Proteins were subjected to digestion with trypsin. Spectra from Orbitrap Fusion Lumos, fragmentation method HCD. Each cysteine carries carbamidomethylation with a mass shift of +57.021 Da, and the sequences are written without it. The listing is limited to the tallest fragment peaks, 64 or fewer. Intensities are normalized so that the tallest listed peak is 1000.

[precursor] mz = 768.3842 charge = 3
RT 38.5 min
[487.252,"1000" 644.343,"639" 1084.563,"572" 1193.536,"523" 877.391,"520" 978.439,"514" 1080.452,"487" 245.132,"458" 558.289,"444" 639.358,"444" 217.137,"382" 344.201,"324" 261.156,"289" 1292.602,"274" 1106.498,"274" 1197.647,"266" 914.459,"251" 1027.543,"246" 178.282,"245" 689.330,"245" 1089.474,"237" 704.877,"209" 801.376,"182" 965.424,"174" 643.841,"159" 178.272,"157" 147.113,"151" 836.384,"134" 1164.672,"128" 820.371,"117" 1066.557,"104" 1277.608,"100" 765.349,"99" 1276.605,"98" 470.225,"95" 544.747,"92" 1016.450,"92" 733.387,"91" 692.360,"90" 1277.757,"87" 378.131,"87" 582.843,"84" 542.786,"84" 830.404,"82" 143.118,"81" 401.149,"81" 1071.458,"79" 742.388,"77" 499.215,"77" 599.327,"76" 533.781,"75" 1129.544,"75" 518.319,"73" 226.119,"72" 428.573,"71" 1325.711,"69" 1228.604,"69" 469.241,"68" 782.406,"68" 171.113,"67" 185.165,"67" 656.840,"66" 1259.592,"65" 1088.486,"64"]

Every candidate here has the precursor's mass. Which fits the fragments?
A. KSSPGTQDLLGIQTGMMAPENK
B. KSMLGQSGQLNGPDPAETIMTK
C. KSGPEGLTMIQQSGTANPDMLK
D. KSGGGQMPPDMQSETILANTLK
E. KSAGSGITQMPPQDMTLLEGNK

Final answer: A, KSSPGTQDLLGIQTGMMAPENK.

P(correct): 99%
Identified fragments: internal LG-CO 143.118, y1 147.113, internal LG 171.113, y2 261.156, y4-H2O 469.241, y4-NH3 470.225, y4 487.252, internal PGTQD 499.215, b11-H2O++ 533.781, b11++ 542.786, y10-H2O++ 544.747, b6 558.289, b12++ 599.327, y6 689.330, b14-H2O++ 704.877, b15-H2O++ 733.387, b15++ 742.388, b8 801.376, y7 820.371, y8 877.391, b9 914.459, y9 978.439, b10 1027.543, b11-H2O 1066.557, b11 1084.563, y10-H2O 1088.486, y10-NH3 1089.474, y10 1106.498, b12 1197.647, y12 1276.605, y12 iso1 1277.608, b13 1325.711